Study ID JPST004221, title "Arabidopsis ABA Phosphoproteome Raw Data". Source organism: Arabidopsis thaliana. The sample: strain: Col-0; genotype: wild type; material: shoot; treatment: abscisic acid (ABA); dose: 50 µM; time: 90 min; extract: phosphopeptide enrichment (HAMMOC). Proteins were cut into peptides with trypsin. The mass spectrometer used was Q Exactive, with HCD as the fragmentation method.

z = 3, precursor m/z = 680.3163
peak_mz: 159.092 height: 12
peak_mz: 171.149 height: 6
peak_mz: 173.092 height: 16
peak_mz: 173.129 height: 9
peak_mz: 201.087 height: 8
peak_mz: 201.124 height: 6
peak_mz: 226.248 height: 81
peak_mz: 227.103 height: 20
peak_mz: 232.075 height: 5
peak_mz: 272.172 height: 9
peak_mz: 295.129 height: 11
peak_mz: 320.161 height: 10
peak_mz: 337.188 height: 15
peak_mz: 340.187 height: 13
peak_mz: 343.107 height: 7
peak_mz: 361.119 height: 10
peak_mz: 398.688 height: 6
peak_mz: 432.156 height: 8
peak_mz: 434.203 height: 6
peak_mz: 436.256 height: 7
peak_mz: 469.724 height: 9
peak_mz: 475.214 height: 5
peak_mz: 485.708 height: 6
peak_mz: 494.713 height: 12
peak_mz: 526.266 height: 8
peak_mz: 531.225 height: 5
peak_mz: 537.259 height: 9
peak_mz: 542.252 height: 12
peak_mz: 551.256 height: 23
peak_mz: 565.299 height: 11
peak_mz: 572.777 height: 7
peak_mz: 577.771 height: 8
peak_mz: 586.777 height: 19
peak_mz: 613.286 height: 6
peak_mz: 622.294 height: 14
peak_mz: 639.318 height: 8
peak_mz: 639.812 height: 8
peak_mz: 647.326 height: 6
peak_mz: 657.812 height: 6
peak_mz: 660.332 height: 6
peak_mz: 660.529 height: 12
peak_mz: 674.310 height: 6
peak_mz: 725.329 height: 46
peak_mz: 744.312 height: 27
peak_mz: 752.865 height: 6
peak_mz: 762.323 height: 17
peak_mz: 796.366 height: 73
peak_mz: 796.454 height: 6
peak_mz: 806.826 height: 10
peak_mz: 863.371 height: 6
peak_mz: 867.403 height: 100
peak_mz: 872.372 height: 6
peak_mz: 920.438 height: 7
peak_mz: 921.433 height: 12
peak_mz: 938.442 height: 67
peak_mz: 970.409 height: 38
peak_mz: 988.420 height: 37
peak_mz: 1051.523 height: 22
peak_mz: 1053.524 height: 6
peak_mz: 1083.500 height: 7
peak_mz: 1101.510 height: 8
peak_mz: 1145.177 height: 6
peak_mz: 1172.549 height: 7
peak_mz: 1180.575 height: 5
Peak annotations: 337.188: y2 +W(+3.99)K, 436.256: y3 +V, 565.299: y4 +E, 725.329: y5 +C(+57.02), 796.366: y6 +A, 398.688: y6^2+, 867.403: y7 +A, 434.203: y7^2+, 938.442: y8 +A, 469.724: y8^2+, 1051.523: y9 +L, 526.266: y9^2+, 1180.575: y10 +E, 639.318: y11^2+ +P, 201.087: b2 +EA, 361.119: b3 +C(+57.02), 762.323: b6 +KWS, 988.420: b8 +PE, 494.713: b8^2+, 1101.510: b9 +L, 551.256: b9^2+, 1172.549: b10 +A, 586.777: b10^2+, 622.294: b11^2+ +A, 657.812: b12^2+ +A, 320.161: y2-NH3, 920.438: y8-H2O, 343.107: b3-H2O, 744.312: b6-H2O, 970.409: b8-H2O, 485.708: b8-H2O^2+, 1083.500: b9-H2O, 542.252: b9-H2O^2+, 577.771: b10-H2O^2+, 613.286: b11-H2O^2+, 173.092: a2, 674.310: precursor-H2O^3+, 227.103: internal-PE, 232.075: internal-AC(+57.02), 340.187: internal-PEL, 432.156: internal-AAC(+57.02)E, 475.214: internal-C(+57.02)KW, 159.092: imm(W)
Peptide call: EAC(+57.02)KWSPELAAAC(+57.02)EVW(+3.99)K
Reliability: probable
Chemical formula: C89H135N23O28S2; Matched intensity: 77%; Backbone bonds with an ion: 12 of 16; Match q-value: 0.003; Protein: Ribulose bisphosphate carboxylase large chain (rbcL, O03042); Protein's organism: Arabidopsis thaliana; Neutral mass: 2037.927 Da; Order not fixed by the main ion series: E1-A2, K4-S6, W16-K17